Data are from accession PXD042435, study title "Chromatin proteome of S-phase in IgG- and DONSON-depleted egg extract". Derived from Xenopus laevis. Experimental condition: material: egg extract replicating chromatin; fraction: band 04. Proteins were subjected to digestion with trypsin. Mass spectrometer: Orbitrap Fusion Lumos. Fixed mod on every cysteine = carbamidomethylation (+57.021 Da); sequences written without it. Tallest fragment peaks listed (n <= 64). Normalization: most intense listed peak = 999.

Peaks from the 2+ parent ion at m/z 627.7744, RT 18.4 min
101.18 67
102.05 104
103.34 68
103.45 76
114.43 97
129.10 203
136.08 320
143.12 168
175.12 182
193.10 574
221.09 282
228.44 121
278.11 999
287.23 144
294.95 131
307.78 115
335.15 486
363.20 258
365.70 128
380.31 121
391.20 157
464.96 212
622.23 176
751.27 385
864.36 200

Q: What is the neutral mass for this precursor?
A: That works out to 1253.534 Da: (m/z − 1.00728) × 2.

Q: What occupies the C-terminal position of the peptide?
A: Arginine, written R.

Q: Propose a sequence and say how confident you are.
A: GYGLIEGDDCR, probability 99%

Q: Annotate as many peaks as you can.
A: 102.05 is immonium E, 136.08 is immonium Y, 175.12 is y1, 193.10 is a2, 221.09 is b2, 278.11 is b3, 335.15 is y2, 363.20 is a4, 391.20 is b4, 622.23 is y5, 751.27 is y6, 864.36 is y7

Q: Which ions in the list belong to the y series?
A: y1, y2, y5, y6 and y7.

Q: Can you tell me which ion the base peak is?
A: The ion b3 gives the peak at m/z 278.11; it corresponds to the first 3 residues (GYG), charge 1+.

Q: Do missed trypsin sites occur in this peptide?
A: No.